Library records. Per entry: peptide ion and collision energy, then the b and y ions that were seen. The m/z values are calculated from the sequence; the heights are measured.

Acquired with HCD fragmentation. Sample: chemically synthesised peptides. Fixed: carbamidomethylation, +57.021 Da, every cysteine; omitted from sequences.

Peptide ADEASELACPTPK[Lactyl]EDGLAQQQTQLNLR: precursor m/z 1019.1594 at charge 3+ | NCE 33
175.119 | 465 "y1" / 187.071 | 177 "b2" / 288.203 | 297 "y2" / 316.114 | 439 "b3" / 387.151 | 231 "b4" / 402.246 | 559 "y3" /
474.183 | 65 "b5" / 515.330 | 477 "y4" / 603.226 | 199 "b6" / 643.389 | 442 "y5" / 716.310 | 256 "b7" / 744.436 | 751 "y6" /
787.347 | 161 "b8" / 872.495 | 832 "y7" / 956.000 | 468 "y16 2+" / 1000.553 | 882 "y8" / 1006.524 | 38 "y17 2+" / 1055.050 | 59 "y18 2+" /
1128.612 | 856 "y9" / 1199.649 | 999 "y10" / 1312.733 | 94 "y11" / 1369.755 | 409 "y12" / 1484.782 | 316 "y13" / 1613.824 | 272 "y14" /
1813.940 | 47 "y15" / 1910.993 | 173 "y16"

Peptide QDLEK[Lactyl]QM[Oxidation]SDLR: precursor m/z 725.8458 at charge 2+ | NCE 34
175.119 | 161 "y1" / 244.093 | 999 "b2" / 288.203 | 38 "y2" / 357.177 | 350 "b3" / 486.219 | 41 "b4" / 686.336 | 133 "b5"

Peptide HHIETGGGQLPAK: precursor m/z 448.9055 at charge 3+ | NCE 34
138.066 | 20 "b2 2+" / 147.113 | 249 "y1" / 218.150 | 169 "y2" / 259.130 | 177 "b4 2+" / 275.125 | 751 "b2" / 309.653 | 50 "b5 2+" /
315.203 | 999 "y3" / 338.164 | 32 "b6 2+" / 366.675 | 48 "b7 2+" / 388.209 | 258 "b3" / 395.186 | 32 "b8 2+" / 428.287 | 233 "y4" /
517.252 | 186 "b4" / 556.345 | 37 "y5" / 613.367 | 139 "y6" / 670.388 | 170 "y7" / 675.321 | 27 "b6" / 727.410 | 259 "y8" /
732.342 | 30 "b7" / 789.364 | 28 "b8" / 828.457 | 86 "y9" / 917.422 | 41 "b9"

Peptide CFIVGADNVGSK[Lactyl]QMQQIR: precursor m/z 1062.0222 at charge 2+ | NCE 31
175.119 | 525 "y1" / 288.203 | 223 "y2" / 416.262 | 154 "y3" / 544.320 | 261 "y4" / 574.298 | 5 "y9 2+" / 577.280 | 240 "b5" /
623.832 | 28 "y10 2+" / 660.816 | 30 "b12 2+" / 675.361 | 252 "y5" / 802.396 | 52 "y14 2+" / 803.419 | 440 "y6" / 851.931 | 51 "y15 2+" /
982.007 | 4 "y17 2+" / 1003.535 | 160 "y7" / 1033.477 | 109 "b10" / 1090.567 | 153 "y8" / 1147.589 | 999 "y9" / 1246.657 | 145 "y10" /
1360.700 | 216 "y11" / 1448.684 | 8 "b13" / 1475.727 | 205 "y12" / 1546.764 | 248 "y13" / 1603.786 | 622 "y14" / 1702.854 | 57 "y15" /
1815.938 | 26 "y16"

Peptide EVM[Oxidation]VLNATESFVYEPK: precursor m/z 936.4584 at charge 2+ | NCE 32
147.113 | 479 "y1" / 229.118 | 181 "b2" / 244.166 | 798 "y2" / 373.208 | 263 "y3" / 376.154 | 999 "b3" / 475.222 | 380 "b4" /
499.745 | 64 "y8 2+" / 536.271 | 286 "y4" / 588.306 | 234 "b5" / 635.340 | 424 "y5" / 699.351 | 38 "y12 2+" / 702.349 | 76 "b6" /
773.386 | 54 "b7" / 782.408 | 68 "y6" / 869.440 | 106 "y7" / 998.483 | 136 "y8" / 1099.531 | 317 "y9" / 1170.568 | 278 "y10" /
1237.577 | 5 "b11" / 1284.611 | 541 "y11" / 1397.695 | 230 "y12" / 1496.763 | 95 "y13" / 1499.709 | 6 "b13"

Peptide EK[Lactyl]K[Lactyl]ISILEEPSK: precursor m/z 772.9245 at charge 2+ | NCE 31
147.113 | 679 "y1" / 234.145 | 299 "y2" / 330.166 | 417 "b2" / 331.198 | 937 "y3" / 422.245 | 15 "b6 2+" / 460.240 | 182 "y4" /
530.282 | 364 "b3" / 589.283 | 187 "y5" / 608.345 | 9 "y10 2+" / 656.356 | 24 "b10 2+" / 702.367 | 118 "y6" / 730.398 | 116 "b5" /
902.483 | 999 "y8" / 1015.567 | 264 "y9" / 1215.683 | 218 "y10"

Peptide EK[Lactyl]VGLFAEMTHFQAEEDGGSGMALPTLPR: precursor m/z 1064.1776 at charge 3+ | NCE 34
175.119 | 210 "y1" / 272.172 | 272 "y2" / 292.182 | 29 "y5 2+" / 330.166 | 587 "b2" / 385.256 | 81 "y3" / 429.234 | 126 "b3" /
486.256 | 55 "b4" / 486.303 | 48 "y4" / 583.356 | 999 "y5" / 696.440 | 209 "y6" / 746.408 | 27 "b6" / 767.477 | 257 "y7" /
898.518 | 109 "y8" / 955.539 | 223 "y9" / 1006.978 | 94 "y19 2+" / 1042.571 | 140 "y10" / 1046.470 | 37 "b18 2+" / 1099.593 | 100 "y11" /
1123.022 | 43 "y21 2+" / 1156.614 | 431 "y12" / 1187.544 | 32 "y22 2+" / 1223.062 | 57 "y23 2+" / 1271.641 | 229 "y13" / 1296.597 | 92 "y24 2+" /
1381.649 | 126 "y26 2+" / 1400.684 | 194 "y14" / 1431.183 | 80 "y27 2+" / 1529.726 | 141 "y15" / 1590.762 | 34 "b13" / 1600.764 | 210 "y16" /
1728.822 | 127 "y17" / 1875.891 | 94 "y18"

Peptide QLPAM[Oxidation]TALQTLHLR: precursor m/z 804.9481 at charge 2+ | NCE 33
175.119 | 673 "y1" / 242.150 | 361 "b2" / 288.203 | 287 "y2" / 339.203 | 58 "b3" / 425.262 | 505 "y3" / 538.346 | 161 "y4" /
600.332 | 142 "y10 2+" / 635.850 | 84 "y11 2+" / 639.394 | 492 "y5" / 684.377 | 999 "y12 2+" / 767.452 | 779 "y6" / 880.536 | 940 "y7" /
951.573 | 686 "y8" / 1052.621 | 905 "y9" / 1199.656 | 351 "y10" / 1270.694 | 140 "y11" / 1367.746 | 738 "y12"

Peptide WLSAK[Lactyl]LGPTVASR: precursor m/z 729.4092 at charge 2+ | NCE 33
175.119 | 162 "y1" / 262.151 | 37 "y2" / 300.171 | 184 "b2" / 333.188 | 62 "y3" / 387.203 | 108 "b3" / 458.240 | 33 "b4" /
500.793 | 20 "y9 2+" / 630.357 | 222 "y6" / 658.356 | 38 "b5" / 687.378 | 999 "y7" / 800.462 | 767 "y8" / 1000.579 | 266 "y9" /
1071.616 | 270 "y10" / 1158.648 | 998 "y11" / 1271.732 | 121 "y12"

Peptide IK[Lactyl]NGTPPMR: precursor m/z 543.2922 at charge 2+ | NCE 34
175.119 | 97 "y1" / 306.159 | 6 "y2" / 314.207 | 188 "b2" / 403.212 | 49 "y3" / 428.250 | 25 "b3" / 485.272 | 13 "b4" /
486.750 | 39 "y8 2+" / 500.265 | 444 "y4" / 601.313 | 62 "y5" / 658.334 | 250 "y6" / 772.377 | 999 "y7" / 972.493 | 154 "y8"

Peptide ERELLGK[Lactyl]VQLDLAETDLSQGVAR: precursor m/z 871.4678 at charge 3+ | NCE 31
175.119 | 713 "y1" / 246.156 | 183 "y2" / 473.751 | 282 "y9 2+" / 563.317 | 659 "b9 2+" / 617.337 | 415 "y6" / 698.383 | 199 "b6" /
730.421 | 577 "y7" / 845.448 | 421 "y8" / 898.499 | 360 "b7" / 946.495 | 336 "y9" / 997.568 | 669 "b8" / 1075.538 | 999 "y10" /
1125.626 | 122 "b9" / 1146.575 | 213 "y11" / 1353.737 | 121 "b11" / 1466.821 | 181 "b12" / 1537.858 | 199 "b13"

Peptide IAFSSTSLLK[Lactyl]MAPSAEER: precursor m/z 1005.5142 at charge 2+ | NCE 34
175.119 | 225 "y1" / 185.128 | 174 "b2" / 304.162 | 190 "y2" / 332.197 | 78 "b3" / 419.229 | 43 "b4" / 433.204 | 44 "y3" /
504.241 | 44 "y4" / 591.273 | 49 "y5" / 688.326 | 999 "y6" / 694.341 | 23 "b7" / 759.363 | 684 "y7" / 789.416 | 72 "b15 2+" /
796.403 | 42 "y14 2+" / 807.425 | 32 "b8" / 890.404 | 874 "y8" / 1090.520 | 922 "y9" / 1203.604 | 746 "y10" / 1316.688 | 266 "y11" /
1403.720 | 387 "y12" / 1504.768 | 170 "y13" / 1591.800 | 143 "y14" / 1678.832 | 122 "y15" / 1825.900 | 34 "y16"